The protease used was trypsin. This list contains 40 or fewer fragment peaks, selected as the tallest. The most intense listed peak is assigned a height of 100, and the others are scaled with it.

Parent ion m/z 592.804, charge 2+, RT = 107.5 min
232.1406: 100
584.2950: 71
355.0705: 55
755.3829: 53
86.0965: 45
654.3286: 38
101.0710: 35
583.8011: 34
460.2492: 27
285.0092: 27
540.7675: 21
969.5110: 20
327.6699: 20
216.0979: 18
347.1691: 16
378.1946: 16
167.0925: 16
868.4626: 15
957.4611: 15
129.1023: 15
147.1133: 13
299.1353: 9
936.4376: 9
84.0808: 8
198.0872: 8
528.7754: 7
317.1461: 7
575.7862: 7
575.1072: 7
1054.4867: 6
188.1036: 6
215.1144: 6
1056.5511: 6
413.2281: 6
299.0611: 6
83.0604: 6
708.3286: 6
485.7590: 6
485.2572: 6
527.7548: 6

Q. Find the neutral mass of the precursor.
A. Neutral mass: 1183.593 Da; formula: (m/z − 1.00728) × 2.

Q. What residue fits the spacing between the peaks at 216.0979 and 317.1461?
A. With a residue mass of 101.0477, threonine (T) matches the gap of 101.0482.

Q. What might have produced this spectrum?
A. QSTITH[Carbamidomethyl]IDGR
Match confidence: 90%

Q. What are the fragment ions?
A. y2 = 232.1406, precursor-NH3(2+) = 584.2950, y6 = 755.3829, imm. L/I = 86.0965, y5 = 654.3286, a1 = 101.0710, precursor-H2O(2+) = 583.8011, y4 = 460.2492, y8 = 969.5110, y5(2+) = 327.6699, b2 = 216.0979, y3 = 347.1691, y6(2+) = 378.1946, y7 = 868.4626, b3-H2O = 299.1353, b8-NH3 = 936.4376, b2-H2O = 198.0872, y9(2+) = 528.7754, b3 = 317.1461, a2 = 188.1036, y2-NH3 = 215.1144, y9 = 1056.5511, b6-NH3 = 708.3286, y8(2+) iso1 = 485.7590, y8(2+) = 485.2572